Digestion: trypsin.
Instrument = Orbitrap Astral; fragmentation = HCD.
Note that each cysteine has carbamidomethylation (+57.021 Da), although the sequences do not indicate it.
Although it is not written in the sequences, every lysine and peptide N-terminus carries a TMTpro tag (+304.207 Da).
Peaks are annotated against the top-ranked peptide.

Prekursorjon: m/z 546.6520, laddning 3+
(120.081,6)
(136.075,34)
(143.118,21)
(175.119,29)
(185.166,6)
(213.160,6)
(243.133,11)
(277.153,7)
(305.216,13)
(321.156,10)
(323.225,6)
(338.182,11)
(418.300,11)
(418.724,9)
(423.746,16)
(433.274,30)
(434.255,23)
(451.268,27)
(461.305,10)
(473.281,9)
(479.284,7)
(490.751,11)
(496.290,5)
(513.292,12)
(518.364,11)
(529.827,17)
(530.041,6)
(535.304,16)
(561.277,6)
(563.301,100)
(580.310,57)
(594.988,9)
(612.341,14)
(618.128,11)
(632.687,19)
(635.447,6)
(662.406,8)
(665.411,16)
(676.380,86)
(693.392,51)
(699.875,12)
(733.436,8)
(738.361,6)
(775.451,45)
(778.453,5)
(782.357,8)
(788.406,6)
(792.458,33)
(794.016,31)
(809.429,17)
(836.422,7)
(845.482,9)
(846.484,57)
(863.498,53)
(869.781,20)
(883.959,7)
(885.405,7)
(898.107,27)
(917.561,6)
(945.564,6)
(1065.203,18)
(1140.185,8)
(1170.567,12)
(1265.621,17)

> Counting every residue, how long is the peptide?
The peptide is 11 residues long.

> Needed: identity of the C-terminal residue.
Arginine [R].

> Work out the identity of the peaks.
y1 +R = 175.12 | y2 +Y = 338.18 | y3 +L = 451.27 | y4 +E = 580.31 | y5 +L = 693.39 | y6 +V = 792.46 | y7 +A = 863.50 | b1 +E = 434.26 | b2 +E = 563.30 | b3 +L = 676.38 | b4 +V = 775.45 | b5 +A = 846.48 | b6 +V = 945.56 | y2-NH3 = 321.16 | y7-H2O = 845.48 | y7-NH3²⁺ = 423.75 | y8-NH3²⁺ = 473.28 | a2 = 535.30 | a6 = 917.56 | int LV-CO = 185.17 | int LV = 213.16 | int EL = 243.13 | int LY = 277.15 | imm(Y) = 136.08 | whole tag = 305.22

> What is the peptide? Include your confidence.
EELVAVLELYR
P(correct): 99%